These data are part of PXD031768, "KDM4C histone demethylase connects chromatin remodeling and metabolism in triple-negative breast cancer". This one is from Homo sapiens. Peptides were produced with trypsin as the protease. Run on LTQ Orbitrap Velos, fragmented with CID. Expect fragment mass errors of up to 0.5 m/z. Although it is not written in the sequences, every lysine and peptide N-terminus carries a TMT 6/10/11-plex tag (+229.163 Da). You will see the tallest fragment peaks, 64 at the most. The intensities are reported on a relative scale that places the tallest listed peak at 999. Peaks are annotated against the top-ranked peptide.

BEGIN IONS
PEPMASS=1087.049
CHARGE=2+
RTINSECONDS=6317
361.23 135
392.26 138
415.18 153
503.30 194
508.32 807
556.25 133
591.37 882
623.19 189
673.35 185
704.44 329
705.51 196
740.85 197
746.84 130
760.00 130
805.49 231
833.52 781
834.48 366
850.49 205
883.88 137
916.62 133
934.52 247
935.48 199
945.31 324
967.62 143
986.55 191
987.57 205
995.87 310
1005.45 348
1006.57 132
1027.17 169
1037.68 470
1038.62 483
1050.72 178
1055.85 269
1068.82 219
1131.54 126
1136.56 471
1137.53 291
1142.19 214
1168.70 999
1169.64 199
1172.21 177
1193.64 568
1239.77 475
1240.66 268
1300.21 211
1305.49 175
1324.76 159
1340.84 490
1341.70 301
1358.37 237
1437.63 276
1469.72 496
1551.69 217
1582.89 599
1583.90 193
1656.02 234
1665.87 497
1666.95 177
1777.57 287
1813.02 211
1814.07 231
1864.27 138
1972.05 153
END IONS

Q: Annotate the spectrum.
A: 361.23 b(1), 392.26 y(3)-NH3, 508.32 y(4), 591.37 b(3), 704.44 b(4), 705.51 b(4) isotope, 805.49 a(5), 833.52 b(5), 834.48 b(5) isotope, 916.62 b(6)-H2O, 934.52 b(6), 987.57 b(7)-H2O, 1005.45 b(7), 1006.57 b(7) isotope, 1037.68 y(9), 1136.56 b(8), 1137.53 b(8) isotope, 1168.70 y(10), 1169.64 y(10) isotope, 1193.64 b(9), 1239.77 y(11), 1240.66 y(11) isotope, 1324.76 b(10), 1340.84 y(12), 1341.70 y(12) isotope, 1437.63 b(11), 1469.72 y(13), 1582.89 y(14), 1583.90 y(14) isotope, 1665.87 b(13), 1666.95 b(13) isotope, 1813.02 y(16), 1814.07 y(16) isotope

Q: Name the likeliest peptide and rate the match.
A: MTELETAMGMIIDVFSR [very high, 99%]

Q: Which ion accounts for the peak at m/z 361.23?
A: The annotation at m/z 361.23 is b(1), which stands for the first residue (M), charge 1+.

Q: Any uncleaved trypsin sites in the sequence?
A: None were missed.

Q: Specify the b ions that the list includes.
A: b1, b3, b4, b5, b6, b7, b8, b9, b10, b11 and b13.